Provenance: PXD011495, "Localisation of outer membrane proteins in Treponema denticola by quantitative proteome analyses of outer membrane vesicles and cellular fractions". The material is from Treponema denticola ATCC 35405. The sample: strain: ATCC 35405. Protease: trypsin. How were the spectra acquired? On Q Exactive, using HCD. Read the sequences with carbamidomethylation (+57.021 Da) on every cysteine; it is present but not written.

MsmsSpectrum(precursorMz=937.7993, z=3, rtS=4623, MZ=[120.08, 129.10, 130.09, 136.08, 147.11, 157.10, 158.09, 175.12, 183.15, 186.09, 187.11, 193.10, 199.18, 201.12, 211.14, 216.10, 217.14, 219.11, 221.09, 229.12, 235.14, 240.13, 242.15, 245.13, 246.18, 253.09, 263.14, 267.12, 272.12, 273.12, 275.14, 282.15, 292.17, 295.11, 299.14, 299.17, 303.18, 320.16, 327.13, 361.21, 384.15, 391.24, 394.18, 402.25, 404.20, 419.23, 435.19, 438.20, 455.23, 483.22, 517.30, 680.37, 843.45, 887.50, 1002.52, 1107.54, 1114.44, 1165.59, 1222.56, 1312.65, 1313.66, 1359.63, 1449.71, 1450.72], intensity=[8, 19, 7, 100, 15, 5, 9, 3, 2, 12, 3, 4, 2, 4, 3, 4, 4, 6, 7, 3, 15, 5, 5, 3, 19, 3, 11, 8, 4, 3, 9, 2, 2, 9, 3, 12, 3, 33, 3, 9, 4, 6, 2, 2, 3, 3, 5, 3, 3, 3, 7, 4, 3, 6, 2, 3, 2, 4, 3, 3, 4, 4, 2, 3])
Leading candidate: VGYVYMLQSQGLLHDTYYYGVDVK - 90%
PTMs: none
Precursor error: +4.8 ppm
Share of listed intensity explained: 79%
Species: Treponema denticola
Residues the ladder does not order: V1-G2, Y5-L13, T16-Y19, G20-V21
Peak identities: {"a2": 129.10, "y1-NH3": 130.09, "Imm-Y": 136.08, "y1": 147.11, "b2": 157.10, "QG-CO internal": 158.09, "QG internal": 186.09, "GY-CO internal": 193.10, "QS internal": 216.10, "ML-CO internal": 217.14, "GY internal": 221.09, "YV-CO internal": 235.14, "LQ internal": 242.15, "ML internal": 245.13, "y2": 246.18, "HD internal": 253.09, "YV internal": 263.14, "YM-CO internal": 267.12, "GVD internal": 272.12, "SQG internal": 273.12, "a3": 292.17, "YM internal": 295.11, "YY-CO internal": 299.14, "QGL internal": 299.17, "b3": 320.16, "YY internal": 327.13, "y3": 361.21, "YYG internal": 384.15, "a4": 391.24, "VYM internal": 394.18, "b4": 419.23, "YGVD internal": 435.19, "GYVY internal": 483.22, "y5": 517.30, "y9": 1107.54, "y10": 1222.56, "y11": 1359.63}